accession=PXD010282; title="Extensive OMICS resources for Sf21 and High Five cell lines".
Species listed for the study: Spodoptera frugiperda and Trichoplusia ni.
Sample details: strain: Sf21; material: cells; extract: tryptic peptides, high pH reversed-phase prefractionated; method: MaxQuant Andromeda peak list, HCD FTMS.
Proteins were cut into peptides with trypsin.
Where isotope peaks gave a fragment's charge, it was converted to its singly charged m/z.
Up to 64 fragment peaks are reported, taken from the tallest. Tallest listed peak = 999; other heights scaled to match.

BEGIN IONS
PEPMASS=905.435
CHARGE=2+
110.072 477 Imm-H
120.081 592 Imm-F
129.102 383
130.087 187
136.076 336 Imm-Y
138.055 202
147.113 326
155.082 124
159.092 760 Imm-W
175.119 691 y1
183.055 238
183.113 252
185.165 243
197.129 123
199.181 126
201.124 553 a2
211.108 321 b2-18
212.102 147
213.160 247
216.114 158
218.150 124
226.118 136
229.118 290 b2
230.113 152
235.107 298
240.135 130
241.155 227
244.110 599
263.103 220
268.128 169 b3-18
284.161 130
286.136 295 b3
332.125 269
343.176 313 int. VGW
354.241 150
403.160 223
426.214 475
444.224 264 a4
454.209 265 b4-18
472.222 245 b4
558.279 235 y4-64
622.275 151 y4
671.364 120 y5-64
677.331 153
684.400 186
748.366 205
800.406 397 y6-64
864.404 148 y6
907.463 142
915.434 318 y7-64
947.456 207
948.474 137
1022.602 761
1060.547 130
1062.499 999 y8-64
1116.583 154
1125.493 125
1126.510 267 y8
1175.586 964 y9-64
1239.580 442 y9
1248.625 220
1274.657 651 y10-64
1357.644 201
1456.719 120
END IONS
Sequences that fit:
1. EVGWVIFDEIHYM(+15.99)R 0.99
Formula: C84H120N20O23S
Cleavages seen: 8 of 13
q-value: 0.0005
Source protein: Exosome RNA helicase MTR4 (LOC126911517, A0A2H1V9T2)
Protein positions: 229-242
Protein's organism: Spodoptera frugiperda
Order not shown by the fragments: E1-V2, F7-D8, E9-I10, H11-M13